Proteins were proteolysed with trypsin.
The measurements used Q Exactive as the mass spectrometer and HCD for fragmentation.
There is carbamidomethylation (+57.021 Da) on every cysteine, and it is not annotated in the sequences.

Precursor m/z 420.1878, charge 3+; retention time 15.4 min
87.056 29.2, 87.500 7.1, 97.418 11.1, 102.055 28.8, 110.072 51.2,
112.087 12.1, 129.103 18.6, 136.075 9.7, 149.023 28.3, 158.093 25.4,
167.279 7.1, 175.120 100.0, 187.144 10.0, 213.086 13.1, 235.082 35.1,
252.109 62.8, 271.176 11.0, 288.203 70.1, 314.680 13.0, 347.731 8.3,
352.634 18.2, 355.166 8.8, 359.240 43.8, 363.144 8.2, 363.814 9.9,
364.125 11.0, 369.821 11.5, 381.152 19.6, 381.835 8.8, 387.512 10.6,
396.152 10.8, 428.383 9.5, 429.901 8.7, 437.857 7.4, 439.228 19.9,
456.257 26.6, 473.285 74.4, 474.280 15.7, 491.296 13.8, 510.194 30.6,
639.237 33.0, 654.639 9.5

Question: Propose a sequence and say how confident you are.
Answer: NHEEEM[+15.9949]NALR (firm)

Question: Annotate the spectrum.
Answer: y1 = 175.120, y2 = 288.203, y3 = 359.240, y4 = 473.285, b2 = 252.109, b3 = 381.152, b4 = 510.194, b5 = 639.237, y1-NH3 = 158.093, y2-NH3 = 271.176, y4-NH3 = 456.257, b2-NH3 = 235.082, b3-H2O = 363.144, b3-NH3 = 364.125, a1 = 87.056, int. HEE = 396.152, Imm-E = 102.055, Imm-H = 110.072, Imm-R-NH3 = 112.087